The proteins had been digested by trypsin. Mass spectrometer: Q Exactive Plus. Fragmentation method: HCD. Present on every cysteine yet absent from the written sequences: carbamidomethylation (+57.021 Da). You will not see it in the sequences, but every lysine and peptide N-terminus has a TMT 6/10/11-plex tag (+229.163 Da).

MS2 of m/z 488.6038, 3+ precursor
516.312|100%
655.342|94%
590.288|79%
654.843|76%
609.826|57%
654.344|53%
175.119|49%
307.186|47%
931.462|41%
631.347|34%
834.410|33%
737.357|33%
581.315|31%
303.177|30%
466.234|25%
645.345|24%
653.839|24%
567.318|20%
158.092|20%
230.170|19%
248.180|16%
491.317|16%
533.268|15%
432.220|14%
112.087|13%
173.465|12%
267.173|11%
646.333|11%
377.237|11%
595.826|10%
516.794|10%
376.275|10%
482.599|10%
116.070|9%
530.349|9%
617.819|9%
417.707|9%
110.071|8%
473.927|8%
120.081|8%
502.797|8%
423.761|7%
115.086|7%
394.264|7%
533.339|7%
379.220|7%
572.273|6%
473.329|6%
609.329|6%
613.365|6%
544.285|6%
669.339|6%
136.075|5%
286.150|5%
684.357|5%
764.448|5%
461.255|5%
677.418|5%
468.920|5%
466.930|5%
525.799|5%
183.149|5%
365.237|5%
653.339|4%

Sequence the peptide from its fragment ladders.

The precursor m/z of 488.6038 at charge 3+ translates to a neutral mass of 1462.790 Da.

y ions in order from the C-terminus, measured from water plus a proton (19.018):
y1 175.119: +156.101 = R
y(n) 303.177: +128.058 = a gap that may be Q, or A + G (this step gives no order)
y(n) 432.220: +129.043 = E
y(n) 533.268: +101.048 = T
y(n) 590.288: +57.020 = G
y(n) 737.357: +147.069 = F
y(n) 834.410: +97.053 = P
y(n) 931.462: +97.052 = P
Last y ion to MH+: 532.33 = a gap that may be F + R, after taking off the terminal +229.16 (this step gives no order)

b ions read from the N-terminal end; the starting point is a proton (1.007):
b1 377.237: +376.230 = F with the terminal +229.16
b2 533.339: +156.102 = R

Result: FRPPFGTE(128.058 Da)R, incomplete where a mass is shown.

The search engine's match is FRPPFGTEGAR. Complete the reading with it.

GA weighs 128.059, for the gap of 128.058.
Calculated mass 1462.788 Da; observed 1462.790 Da.

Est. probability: 0.99
Fragment matches: 112.087 [Imm-R-17] | 120.081 [Imm-F] | 158.092 [y1-17] | 175.119 [y1] | 230.170 [whole tag] | 267.173 [b2^2] | 286.150 [y3-17] | 303.177 [y3] | 307.186 [b3-17^2] | 377.237 [b1] | 417.707 [y8^2] | 432.220 [y4] | 466.234 [y9^2] | 482.599 [precursor-18^3] | 516.312 [b2-17] | 516.794 [b7^2] | 533.268 [y5] | 533.339 [b2] | 544.285 [y10^2] | 572.273 [y6-18] | 581.315 [b8^2] | 590.288 [y6] | 609.826 [b9^2] | 613.365 [b3-17] | 645.345 [b10^2] | 737.357 [y7] | 834.410 [y8] | 931.462 [y9]